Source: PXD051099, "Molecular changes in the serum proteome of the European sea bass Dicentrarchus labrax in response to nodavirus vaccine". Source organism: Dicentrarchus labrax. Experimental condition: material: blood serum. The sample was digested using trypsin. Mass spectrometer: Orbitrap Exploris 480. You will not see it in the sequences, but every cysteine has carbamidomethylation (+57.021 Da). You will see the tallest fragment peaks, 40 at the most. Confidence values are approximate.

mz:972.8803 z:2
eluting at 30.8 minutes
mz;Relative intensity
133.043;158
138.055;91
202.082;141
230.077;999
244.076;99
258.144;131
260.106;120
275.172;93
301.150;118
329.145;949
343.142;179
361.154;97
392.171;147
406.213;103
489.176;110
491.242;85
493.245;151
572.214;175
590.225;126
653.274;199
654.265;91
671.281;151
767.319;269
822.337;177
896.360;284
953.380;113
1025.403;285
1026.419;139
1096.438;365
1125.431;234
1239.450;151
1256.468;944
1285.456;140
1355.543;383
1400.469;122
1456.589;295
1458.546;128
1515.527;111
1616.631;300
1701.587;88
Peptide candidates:
  NDVCTVCAEENCSMQK [high]
PTMs: only the fixed ones
Elemental formula: C73H121N23O31S4
Calculated mass: 1943.7482 Da
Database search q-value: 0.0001
Source protein: NTR domain-containing protein (A0A8C4F0G1)
Position in protein: 306-321
Species: Dicentrarchus labrax
Labelled peaks: [(133.043, "imm C(cam)"), (202.082, "a2"), (230.077, "b2"), (258.144, "y2-NH3"), (260.106, "VC internal"), (275.172, "y2"), (301.150, "a3"), (329.145, "b3"), (343.142, "VCT-H2O internal"), (361.154, "VCT internal"), (406.213, "y3"), (489.176, "b4"), (493.245, "y4"), (572.214, "b5-H2O"), (590.225, "b5"), (653.274, "y5"), (671.281, "b6-H2O"), (767.319, "y6"), (896.360, "y7"), (1025.403, "y8"), (1096.438, "y9"), (1239.450, "y10-NH3"), (1256.468, "y10"), (1355.543, "y11"), (1456.589, "y12"), (1616.631, "y13")]